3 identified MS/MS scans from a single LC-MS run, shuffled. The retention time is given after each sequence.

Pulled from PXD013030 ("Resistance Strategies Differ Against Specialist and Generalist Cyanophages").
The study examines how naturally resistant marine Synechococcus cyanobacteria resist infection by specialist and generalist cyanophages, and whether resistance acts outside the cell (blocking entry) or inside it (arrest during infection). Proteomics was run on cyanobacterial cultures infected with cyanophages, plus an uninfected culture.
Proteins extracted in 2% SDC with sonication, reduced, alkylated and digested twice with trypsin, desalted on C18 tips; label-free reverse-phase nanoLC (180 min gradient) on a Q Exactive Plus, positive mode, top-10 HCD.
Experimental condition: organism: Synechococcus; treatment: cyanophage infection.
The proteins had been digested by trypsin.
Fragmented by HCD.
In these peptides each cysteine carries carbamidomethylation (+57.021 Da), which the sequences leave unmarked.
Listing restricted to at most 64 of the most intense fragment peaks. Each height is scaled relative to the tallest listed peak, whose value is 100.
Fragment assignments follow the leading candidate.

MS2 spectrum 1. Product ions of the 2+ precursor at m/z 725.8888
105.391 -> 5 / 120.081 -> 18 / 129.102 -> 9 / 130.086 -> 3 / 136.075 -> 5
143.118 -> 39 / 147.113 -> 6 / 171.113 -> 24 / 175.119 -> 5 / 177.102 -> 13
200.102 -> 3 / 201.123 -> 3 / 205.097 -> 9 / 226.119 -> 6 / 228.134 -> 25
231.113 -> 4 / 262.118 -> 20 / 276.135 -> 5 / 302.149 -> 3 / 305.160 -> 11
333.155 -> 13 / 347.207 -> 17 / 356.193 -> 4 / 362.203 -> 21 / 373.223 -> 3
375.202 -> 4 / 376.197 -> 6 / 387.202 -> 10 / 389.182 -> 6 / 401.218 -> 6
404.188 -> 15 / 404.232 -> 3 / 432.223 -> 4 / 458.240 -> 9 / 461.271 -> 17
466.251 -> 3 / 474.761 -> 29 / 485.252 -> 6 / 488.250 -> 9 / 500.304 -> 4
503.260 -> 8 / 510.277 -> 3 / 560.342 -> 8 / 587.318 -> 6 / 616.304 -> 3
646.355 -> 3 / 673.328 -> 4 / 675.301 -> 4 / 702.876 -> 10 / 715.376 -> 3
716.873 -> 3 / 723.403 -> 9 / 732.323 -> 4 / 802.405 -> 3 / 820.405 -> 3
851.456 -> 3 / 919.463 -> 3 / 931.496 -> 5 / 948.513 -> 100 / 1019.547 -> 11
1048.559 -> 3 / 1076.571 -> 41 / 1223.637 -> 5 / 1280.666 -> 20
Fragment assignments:
m/z 147.113: y1
m/z 362.203: y3
m/z 461.271: y4
m/z 560.342: y5
m/z 723.403: y6
m/z 851.456: y7
m/z 948.513: y8
m/z 474.761: y8++
m/z 1019.547: y9
m/z 510.277: y9++
m/z 1076.571: y10
m/z 1223.637: y11
m/z 1280.666: y12
m/z 171.113: b2
m/z 228.134: b3
m/z 375.202: b4
m/z 432.223: b5
m/z 503.260: b6
m/z 129.102: y1-H2O
m/z 130.086: y1-NH3
m/z 466.251: y8-NH3++
m/z 485.252: b6-H2O
m/z 143.118: a2
m/z 347.207: a4
m/z 177.102: GF-CO internal
m/z 205.097: GF internal
m/z 226.119: PQ internal
m/z 262.118: GFG internal
m/z 276.135: FGA internal
m/z 333.155: GFGA internal
m/z 389.182: PQY internal
m/z 488.250: PQYV internal
m/z 587.318: PQYVV internal
m/z 120.081: immonium F
m/z 136.075: immonium Y
Matches:
1. AVGFGAPQYVVSQK, 99%
Recorded at 130.5 min

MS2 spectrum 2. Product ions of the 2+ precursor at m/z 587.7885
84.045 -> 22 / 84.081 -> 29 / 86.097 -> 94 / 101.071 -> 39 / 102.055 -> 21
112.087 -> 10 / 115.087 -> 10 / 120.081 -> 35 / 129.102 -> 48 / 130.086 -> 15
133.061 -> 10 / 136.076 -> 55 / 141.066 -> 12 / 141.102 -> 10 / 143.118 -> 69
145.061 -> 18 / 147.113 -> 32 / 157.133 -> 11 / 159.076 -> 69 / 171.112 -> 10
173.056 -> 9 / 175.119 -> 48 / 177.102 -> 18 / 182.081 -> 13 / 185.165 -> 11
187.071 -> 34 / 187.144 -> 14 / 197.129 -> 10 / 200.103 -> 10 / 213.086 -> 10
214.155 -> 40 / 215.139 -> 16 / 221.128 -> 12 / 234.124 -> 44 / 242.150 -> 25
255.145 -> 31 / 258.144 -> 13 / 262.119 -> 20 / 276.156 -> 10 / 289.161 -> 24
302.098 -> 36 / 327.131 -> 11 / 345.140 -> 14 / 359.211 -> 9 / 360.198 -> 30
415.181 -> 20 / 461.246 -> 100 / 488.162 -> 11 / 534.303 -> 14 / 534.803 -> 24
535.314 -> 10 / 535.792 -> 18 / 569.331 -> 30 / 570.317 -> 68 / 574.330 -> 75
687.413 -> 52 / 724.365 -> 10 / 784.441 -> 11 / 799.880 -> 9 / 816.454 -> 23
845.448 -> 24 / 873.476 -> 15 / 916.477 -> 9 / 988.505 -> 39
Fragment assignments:
m/z 175.119: y1
m/z 289.161: y3
m/z 360.198: y4
m/z 461.246: y5
m/z 574.330: y6
m/z 687.413: y7
m/z 816.454: y8
m/z 873.476: y9
m/z 988.505: y10
m/z 187.071: b2
m/z 302.098: b3
m/z 488.162: b5
m/z 159.076: a2
m/z 415.181: N[Deamidated]GEL internal
m/z 84.045: immonium E-H2O
m/z 86.097: immonium L/I
m/z 102.055: immonium E
m/z 112.087: immonium R-NH3
Matches:
1. DAN[Deamidated]GELITAGGR, 99%
Recorded at 89.2 min

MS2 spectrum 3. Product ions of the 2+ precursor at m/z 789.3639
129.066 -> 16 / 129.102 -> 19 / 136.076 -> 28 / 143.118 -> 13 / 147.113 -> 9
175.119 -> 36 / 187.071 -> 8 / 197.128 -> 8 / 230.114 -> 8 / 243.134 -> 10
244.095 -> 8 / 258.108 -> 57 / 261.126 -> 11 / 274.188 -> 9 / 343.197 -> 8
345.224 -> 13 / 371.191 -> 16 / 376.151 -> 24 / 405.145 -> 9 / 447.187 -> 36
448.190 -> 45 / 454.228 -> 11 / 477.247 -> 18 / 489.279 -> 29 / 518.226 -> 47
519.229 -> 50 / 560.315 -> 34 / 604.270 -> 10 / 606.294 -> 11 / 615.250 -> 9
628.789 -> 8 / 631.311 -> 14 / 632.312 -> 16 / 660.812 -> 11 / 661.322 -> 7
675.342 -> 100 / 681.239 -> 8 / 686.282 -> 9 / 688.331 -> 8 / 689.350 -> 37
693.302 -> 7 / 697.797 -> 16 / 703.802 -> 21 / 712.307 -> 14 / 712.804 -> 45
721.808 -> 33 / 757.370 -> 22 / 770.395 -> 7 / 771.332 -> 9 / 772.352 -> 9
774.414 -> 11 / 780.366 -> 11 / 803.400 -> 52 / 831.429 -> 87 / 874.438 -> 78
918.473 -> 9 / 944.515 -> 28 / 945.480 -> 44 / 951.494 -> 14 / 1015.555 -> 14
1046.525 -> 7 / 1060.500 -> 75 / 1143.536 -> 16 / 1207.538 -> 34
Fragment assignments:
m/z 175.119: y1
m/z 274.188: y2
m/z 345.224: y3
m/z 489.279: y5
m/z 560.315: y6
m/z 689.350: y7
m/z 803.400: y8
m/z 874.438: y9
m/z 945.480: y10
m/z 1060.500: y11
m/z 1207.538: y12
m/z 604.270: y12++
m/z 660.812: y13++
m/z 129.066: b2
m/z 258.108: b3
m/z 371.191: b4
m/z 518.226: b5
m/z 1143.536: y12-CH4SO
m/z 454.228: b5-CH4SO
m/z 615.250: b6-H2O
m/z 686.282: b7-H2O
m/z 230.114: a3
m/z 343.197: a4
m/z 757.370: precursor-CH4SO++
m/z 780.366: precursor-H2O++
m/z 187.071: GE internal
m/z 243.134: EL internal
m/z 244.095: NE internal
m/z 261.126: LM[Oxidation] internal
m/z 376.151: LM[Oxidation]D internal
m/z 405.145: M[Oxidation]DAA internal
m/z 447.187: GELM[Oxidation] internal
Matches:
1. AGELM[Oxidation]DAANEAGSAVR, 99%
Recorded at 113.6 min